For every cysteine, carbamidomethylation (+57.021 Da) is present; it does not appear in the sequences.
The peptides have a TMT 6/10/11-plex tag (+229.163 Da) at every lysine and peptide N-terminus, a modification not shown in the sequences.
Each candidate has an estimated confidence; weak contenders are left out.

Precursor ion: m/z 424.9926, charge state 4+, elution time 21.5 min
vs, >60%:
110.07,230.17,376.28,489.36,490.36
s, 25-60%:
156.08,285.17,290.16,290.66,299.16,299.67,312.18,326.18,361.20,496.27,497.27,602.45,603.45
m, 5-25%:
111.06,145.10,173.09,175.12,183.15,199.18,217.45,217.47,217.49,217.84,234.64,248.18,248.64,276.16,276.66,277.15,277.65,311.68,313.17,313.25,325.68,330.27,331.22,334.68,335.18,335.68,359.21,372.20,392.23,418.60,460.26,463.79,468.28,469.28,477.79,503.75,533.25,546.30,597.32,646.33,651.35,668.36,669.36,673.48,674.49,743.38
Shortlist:
* ETHKPLGDWR: 90%
Modifications: only the fixed ones | Molecular formula: C71[13C]8H123N19[15N]2O20 | Cleavages seen: 8 of 9 | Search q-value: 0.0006 | Observed mass: 1695.941 Da | Order not fixed by the main ion series: G7-D8
Fragment matches: {"175.12": "y1+", "361.20": "y2+", "533.25": "y4+", "646.33": "y5+", "743.38": "y6+", "372.20": "y6++", "359.21": "b1+", "460.26": "b2+", "597.32": "b3+", "299.16": "b3++", "477.79": "b4++", "290.16": "b3-H2O++", "469.28": "b4-NH3++", "331.22": "a1+", "110.07": "immonium H", "230.17": "cleaved tag"}

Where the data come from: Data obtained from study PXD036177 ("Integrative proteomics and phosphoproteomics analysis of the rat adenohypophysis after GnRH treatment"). The sample was obtained from Rattus norvegicus. Conditions of this sample: material: adenohypophysis; multiplexed conditions: negative control and GnRH (gonadorelin) treated. Peptides were produced with trypsin as the protease. Which instrument and fragmentation? Q Exactive HF and HCD.